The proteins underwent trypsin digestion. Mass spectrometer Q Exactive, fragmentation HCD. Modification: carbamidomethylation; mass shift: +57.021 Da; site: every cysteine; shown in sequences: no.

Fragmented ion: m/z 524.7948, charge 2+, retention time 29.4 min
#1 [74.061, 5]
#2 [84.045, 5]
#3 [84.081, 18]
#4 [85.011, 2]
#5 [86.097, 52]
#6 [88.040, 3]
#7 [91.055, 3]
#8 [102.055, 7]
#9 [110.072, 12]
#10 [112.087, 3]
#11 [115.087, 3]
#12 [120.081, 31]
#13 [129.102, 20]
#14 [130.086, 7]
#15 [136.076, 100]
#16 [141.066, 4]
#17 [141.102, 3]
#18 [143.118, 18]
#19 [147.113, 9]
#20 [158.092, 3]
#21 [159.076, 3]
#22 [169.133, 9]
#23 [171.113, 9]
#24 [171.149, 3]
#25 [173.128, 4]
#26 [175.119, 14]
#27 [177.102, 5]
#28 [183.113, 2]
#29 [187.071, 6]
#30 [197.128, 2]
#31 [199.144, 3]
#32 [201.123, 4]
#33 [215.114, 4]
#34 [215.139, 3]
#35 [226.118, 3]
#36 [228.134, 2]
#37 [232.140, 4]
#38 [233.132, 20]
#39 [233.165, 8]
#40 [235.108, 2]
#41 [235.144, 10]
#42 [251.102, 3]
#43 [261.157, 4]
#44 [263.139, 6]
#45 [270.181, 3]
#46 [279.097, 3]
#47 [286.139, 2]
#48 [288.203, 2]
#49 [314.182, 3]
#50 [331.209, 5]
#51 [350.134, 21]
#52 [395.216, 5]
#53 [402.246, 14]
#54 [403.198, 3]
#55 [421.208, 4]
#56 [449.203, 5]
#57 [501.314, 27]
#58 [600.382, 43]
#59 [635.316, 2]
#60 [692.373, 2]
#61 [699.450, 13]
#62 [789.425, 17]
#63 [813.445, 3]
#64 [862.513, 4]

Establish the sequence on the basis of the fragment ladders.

Precursor at m/z 524.7948 and 2+, hence neutral mass 1047.575 Da.

Here is the y series, read from the C-terminus and starting from water plus a proton (19.018):
y1 175.119: +156.101 = R
y2 232.140: +57.021 = G
y3 331.209: +99.069 = V
y4 402.246: +71.037 = A
y5 501.314: +99.068 = V
y6 600.382: +99.068 = V
y7 699.450: +99.068 = V
y8 862.513: +163.063 = Y
How far from the last y ion to MH+? 186.07 = maybe W, or A + D, or E + G; order not shown

b series, read from the N-terminus, starting from a proton (1.007):
b(n) 187.071: +186.064 = maybe W, or A + D, or E + G; order not shown
b(n) 350.134: +163.063 = Y
b(n) 449.203: +99.069 = V

Reading, N- to C-terminus: [186.064 Da]YVVVAVGR (unresolved stretches are given as masses).

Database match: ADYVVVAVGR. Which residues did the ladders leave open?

186.064: AD, 186.064 by calculation
Its calculated mass is 1047.571 Da, and the precursor gives 1047.575.

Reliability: firm
Annotation: 88.040 = Imm-D, 112.087 = Imm-R-17, 136.076 = Imm-Y, 143.118 = internal VA-28, 158.092 = y1-17, 159.076 = a2, 171.113 = internal VA, 171.149 = internal VV-28, 175.119 = y1, 187.071 = b2, 199.144 = internal VV, 215.114 = y2-17, 228.134 = internal AVG, 232.140 = y2, 235.144 = internal YV-28, 251.102 = internal DY-28, 263.139 = internal YV, 270.181 = internal VVA, 279.097 = internal DY, 314.182 = y3-17, 331.209 = y3, 350.134 = b3, 402.246 = y4, 421.208 = a4, 449.203 = b4, 501.314 = y5, 600.382 = y6, 699.450 = y7, 862.513 = y8